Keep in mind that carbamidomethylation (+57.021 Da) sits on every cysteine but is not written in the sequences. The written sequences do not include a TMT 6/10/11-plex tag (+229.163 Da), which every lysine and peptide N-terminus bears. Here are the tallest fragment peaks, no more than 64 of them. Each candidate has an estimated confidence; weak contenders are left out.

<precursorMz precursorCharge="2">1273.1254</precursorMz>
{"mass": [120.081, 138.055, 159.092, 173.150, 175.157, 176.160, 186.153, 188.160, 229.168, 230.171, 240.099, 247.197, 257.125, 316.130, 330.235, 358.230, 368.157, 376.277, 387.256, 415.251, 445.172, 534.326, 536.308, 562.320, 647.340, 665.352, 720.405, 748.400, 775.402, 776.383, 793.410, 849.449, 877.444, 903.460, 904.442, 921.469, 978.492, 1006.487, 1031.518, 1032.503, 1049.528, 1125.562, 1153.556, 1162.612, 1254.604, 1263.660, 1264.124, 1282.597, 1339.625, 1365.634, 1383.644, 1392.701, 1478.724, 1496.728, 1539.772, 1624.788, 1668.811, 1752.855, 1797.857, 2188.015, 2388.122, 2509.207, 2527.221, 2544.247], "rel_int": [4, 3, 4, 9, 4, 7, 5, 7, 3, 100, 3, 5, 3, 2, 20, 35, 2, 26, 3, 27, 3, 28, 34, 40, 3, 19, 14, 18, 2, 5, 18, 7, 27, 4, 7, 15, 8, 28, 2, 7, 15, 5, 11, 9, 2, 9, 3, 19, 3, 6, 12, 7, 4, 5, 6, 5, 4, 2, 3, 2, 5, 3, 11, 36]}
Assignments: y1 +K (376.277), y2 +C (536.308), y3 +E (665.352), y4 +Q (793.410), y5 +Q (921.469), y6 +Q (1049.528), y7 +L (1162.612), y8 +T (1263.660), y9 +E (1392.701), y10 +F (1539.772), y11 +E (1668.811), y12 +E (1797.857), y15 +GFW (2188.015), b1 +Q (358.230), b2 +G (415.251), b3 +F (562.320), b4 +W (748.400), b5 +E (877.444), b6 +E (1006.487), b7 +F (1153.556), b8 +E (1282.597), b9 +T (1383.644), b10 +L (1496.728), b11 +Q (1624.788), b12 +Q (1752.855), y3-18 (647.340), y4-18 (775.402), y4-17 (776.383), y5-18 (903.460), y5-17 (904.442), y6-18 (1031.518), y6-17 (1032.503), b9-18 (1365.634), b10-18 (1478.724), a1 (330.235), a2 (387.256), a3 (534.326), a4 (720.405), a5 (849.449), a6 (978.492), a7 (1125.562), a8 (1254.604), precursor-18^2+ (1264.124), int(QQ) (257.125), int(WE) (316.130), int(WEE) (445.172), F immonium (120.081), W immonium (159.092), tag ion (230.171)
Rank 1: QGFWEEFETLQQQECK
Certainty: secure
Modifications: only the fixed ones
Formula: C108[13C]8H171N25[15N]2O35S
Explained intensity: 86%
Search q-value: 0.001
Protein match: Tyrosine-protein phosphatase non-receptor type 11 (PTPN11, Q06124)
Location: 245-260
Protein's organism: Homo sapiens
Order not fixed by the main ion series: none

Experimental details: The sample was taken from Homo sapiens. Experimental condition: strain: iPSC line with NKX2-1 GFP and SFTPC tdTomato reporters; material: iPSC-derived alveolar epithelial type 2 cells; genotype: doxycycline-inducible KRAS G12D in AAVS1; extract: whole proteome; tmt mix: doxycycline vs vehicle. The peptides result from digestion with trypsin. What were the spectra measured on? Q Exactive HF-X. Fragments with a clear isotope pattern were recalculated as singly charged ions.